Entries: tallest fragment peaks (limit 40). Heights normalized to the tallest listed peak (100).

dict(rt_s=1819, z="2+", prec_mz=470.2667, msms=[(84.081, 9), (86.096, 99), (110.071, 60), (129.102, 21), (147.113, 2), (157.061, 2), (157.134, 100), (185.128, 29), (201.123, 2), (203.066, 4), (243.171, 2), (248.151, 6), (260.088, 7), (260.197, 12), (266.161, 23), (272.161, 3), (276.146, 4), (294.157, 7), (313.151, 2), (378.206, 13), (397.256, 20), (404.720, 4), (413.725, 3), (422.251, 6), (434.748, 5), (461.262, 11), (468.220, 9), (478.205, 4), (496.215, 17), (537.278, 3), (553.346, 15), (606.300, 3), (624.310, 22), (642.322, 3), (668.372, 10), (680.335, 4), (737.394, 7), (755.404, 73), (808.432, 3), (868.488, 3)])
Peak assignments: y2 260.197, y3 397.256, y5 553.346, y6 668.372, y7 755.404, y7++ 378.206, y8 868.488, y8++ 434.748, b2 185.128, b3 272.161, b7 680.335, b8 808.432, b8++ 404.720, y2-NH3 243.171, y7-H2O 737.394, a2 157.134, prec-H2O++ 461.262, internal-LS 201.123, internal-SD 203.066, internal-SDG 260.088, internal-HK 266.161, internal-GVH 294.157, internal-GVHK 422.251, Imm-K-NH3 84.081, Imm-L/I 86.096, Imm-H 110.071
Proposed peptides:
1. ALSDGVHKI (prob. 99%)
Molecular formula: C41H70N12O13
Backbone bonds with an ion: 7 of 8
Source protein: Fas apoptotic inhibitory molecule 1 (FAIM, Q9NVQ4)
Taxon: Homo sapiens
Neutral mass: 938.519 Da

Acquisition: The sample derives from Homo sapiens. Conditions of this sample: run type: fraction series; strain: SK-N-MC expressing HLA-A*02:01; material: cells; health: Ewing sarcoma; treatment: interferon gamma; dose: 100 IU/mL; time: 24 h; extract: HLA class I peptides (bb7.2 immunoprecipitation); fraction: 3. Proteolytic digestion was not part of the sample preparation. Fragmentation was carried out by HCD, with Orbitrap Fusion as the instrument.